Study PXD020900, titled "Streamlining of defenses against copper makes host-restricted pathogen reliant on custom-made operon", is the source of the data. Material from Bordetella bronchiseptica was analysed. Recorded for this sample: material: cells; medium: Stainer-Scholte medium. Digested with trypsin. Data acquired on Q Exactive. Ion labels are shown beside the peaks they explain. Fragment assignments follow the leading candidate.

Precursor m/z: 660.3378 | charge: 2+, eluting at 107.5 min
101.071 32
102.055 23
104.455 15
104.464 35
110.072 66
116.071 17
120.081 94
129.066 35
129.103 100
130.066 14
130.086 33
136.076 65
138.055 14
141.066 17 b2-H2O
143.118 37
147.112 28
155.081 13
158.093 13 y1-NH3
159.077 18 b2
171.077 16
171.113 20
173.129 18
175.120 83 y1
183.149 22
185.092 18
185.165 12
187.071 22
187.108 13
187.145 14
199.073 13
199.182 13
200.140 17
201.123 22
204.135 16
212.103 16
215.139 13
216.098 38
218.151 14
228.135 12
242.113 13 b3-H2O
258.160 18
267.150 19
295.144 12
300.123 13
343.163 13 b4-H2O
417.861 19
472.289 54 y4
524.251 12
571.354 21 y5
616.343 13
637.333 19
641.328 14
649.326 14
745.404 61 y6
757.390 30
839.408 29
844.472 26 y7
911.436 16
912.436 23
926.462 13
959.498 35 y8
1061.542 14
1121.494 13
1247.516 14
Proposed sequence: ASTTDVC(+71.04)VPISR (prob. 90%)
Modifications: propionamide on C7; Elemental formula: C54H94N16O20S; Theoretical neutral mass: 1318.6551 Da; Mass error: +4.5 ppm; Intensity explained: 22%; Bonds covered: 7 of 11; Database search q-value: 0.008; Protein match: D-lactate dehydrogenase (cytochrome) (L490_1729, A0ABR4RBY3); Location: 346-357; Protein's organism: Bordetella bronchiseptica; Order taken from the database: A1-S2, P9-S11